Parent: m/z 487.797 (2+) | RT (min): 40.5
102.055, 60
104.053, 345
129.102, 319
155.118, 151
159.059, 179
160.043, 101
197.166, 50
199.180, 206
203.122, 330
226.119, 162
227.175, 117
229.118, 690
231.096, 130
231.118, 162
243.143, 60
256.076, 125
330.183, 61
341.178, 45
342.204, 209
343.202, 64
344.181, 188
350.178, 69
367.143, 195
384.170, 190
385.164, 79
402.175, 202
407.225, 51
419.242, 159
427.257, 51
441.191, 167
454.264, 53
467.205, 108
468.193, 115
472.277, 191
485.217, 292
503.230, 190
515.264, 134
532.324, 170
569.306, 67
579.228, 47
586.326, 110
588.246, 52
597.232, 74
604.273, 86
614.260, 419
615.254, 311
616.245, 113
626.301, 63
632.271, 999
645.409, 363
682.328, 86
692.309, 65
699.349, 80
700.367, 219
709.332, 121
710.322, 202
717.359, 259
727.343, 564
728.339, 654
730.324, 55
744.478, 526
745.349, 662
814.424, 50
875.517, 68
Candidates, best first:
1) VMVLLPFR, probability 99%
Mods: none
Calculated monoisotopic mass: 973.5783 Da
Explained intensity: 17%
Protein match: Peptidoglycan-binding lysin domain protein (Celly_0224, F0RH21)
Species: Cellulophaga lytica
Observed mass: 973.579 Da
Stretches of unproven order: P6-R8
Annotation:
104.053 imm M
203.122 a2
231.118 b2
330.183 b3
419.242 y3
532.324 y4
645.409 y5
744.478 y6
875.517 y7

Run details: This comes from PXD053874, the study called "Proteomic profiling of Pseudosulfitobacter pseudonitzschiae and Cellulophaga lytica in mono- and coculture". Species in the dataset: Cellulophaga lytica and Pseudosulfitobacter pseudonitzschiae. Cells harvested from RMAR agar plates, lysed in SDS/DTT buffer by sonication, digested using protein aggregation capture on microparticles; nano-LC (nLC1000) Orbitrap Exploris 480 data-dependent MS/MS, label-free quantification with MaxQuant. Sample conditions: material: cells from agar colonies; medium: RMAR agar (1.2% agar). Protein cleavage by trypsin. Fragmentation by HCD; spectra measured on Orbitrap Exploris 480.